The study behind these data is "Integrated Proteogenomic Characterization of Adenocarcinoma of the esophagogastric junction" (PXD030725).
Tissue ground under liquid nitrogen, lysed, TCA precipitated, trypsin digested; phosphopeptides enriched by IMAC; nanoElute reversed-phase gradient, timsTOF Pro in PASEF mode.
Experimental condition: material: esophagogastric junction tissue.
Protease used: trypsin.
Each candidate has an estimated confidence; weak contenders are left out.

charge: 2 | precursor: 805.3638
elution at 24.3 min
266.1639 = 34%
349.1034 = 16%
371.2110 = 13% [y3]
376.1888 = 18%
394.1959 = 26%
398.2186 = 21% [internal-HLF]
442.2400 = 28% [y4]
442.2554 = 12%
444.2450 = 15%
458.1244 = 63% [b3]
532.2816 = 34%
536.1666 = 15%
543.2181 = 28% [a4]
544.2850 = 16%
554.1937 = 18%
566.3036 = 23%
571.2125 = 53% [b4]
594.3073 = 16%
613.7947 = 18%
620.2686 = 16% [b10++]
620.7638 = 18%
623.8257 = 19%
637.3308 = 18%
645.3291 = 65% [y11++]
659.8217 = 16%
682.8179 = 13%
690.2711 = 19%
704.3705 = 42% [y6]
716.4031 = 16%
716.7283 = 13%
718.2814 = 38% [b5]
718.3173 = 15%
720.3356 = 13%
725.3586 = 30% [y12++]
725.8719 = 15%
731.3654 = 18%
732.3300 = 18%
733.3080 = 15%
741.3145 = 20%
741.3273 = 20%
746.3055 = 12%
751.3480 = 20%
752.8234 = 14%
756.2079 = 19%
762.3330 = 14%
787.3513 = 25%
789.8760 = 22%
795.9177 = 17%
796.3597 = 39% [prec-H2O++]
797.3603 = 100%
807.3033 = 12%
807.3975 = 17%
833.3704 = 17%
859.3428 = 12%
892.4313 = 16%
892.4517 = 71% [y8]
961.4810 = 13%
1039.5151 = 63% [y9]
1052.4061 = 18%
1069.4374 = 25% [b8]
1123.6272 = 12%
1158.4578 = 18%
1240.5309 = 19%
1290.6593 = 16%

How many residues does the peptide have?
13 amino acid residues.

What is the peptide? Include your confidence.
{"C(cam)C(cam)HLFSTYVASHK": "99%"}

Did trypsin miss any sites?
The peptide contains none.

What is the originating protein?
Golgi resident protein GCP60 (ACBD3, Q9H3P7), residues 168 to 180.

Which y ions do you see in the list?
y3, y4, y6, y8, y9, y11 and y12.

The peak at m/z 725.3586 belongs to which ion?
The signal at m/z 725.3586 is annotated y12++: the last 12 residues (CHLFSTYVASHK), charge 2+.